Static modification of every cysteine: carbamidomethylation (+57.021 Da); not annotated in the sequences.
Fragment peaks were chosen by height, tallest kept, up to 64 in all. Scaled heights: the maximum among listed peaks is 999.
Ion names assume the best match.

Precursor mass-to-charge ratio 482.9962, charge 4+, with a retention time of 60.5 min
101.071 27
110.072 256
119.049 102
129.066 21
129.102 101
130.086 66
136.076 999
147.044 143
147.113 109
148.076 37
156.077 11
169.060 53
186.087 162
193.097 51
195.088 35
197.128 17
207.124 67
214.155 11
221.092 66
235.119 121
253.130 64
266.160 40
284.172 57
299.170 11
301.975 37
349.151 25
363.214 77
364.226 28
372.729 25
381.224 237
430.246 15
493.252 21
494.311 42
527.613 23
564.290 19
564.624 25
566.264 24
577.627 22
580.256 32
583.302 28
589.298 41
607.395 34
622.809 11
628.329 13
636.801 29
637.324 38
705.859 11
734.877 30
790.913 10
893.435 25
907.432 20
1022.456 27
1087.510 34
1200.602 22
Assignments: y1 +K 147.113, y2 +H 284.172, y3 +P 381.224, y4 +I 494.311, y5 +L 607.395, y6++ +H 372.729, y7++ +D 430.246, y11++ 637.324, y12++ +H 705.859, y14++ +LG 790.913, y14+++ 527.613, y16+++ +GQ 589.298, b2 +YG 221.092, b3 +Q 349.151, y1-H2O 129.102, y1-NH3 130.086, y2-H2O 266.160, y3-H2O 363.214, y11-H2O++ 628.329, a2 193.097, internal-GQ 186.087, internal-GH 195.088, internal-PH-CO 207.124, internal-PH 235.119, internal-GQL 299.170, Q immonium 101.071, H immonium 110.072, Y immonium 136.076
Top hit: YGQLGHGDLEDHLIPHK
How sure: almost certain
PTMs: none | Theoretical neutral mass: 1927.9541 Da | Share of listed intensity explained: 76% | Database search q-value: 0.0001 | Precursor neutral mass: 1927.956 Da | Order taken from the database: L4-G5, G7-E10

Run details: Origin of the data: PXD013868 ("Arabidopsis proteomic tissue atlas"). The biological material was derived from Arabidopsis thaliana. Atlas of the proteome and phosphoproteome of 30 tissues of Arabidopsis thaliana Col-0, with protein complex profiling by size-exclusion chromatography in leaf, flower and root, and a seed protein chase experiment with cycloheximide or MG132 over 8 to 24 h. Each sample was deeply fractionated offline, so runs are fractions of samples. Sample details: strain: Columbia-0; genotype: wild type. Proteolysis was carried out with trypsin. The measurements used Q Exactive HF as the mass spectrometer and HCD for fragmentation.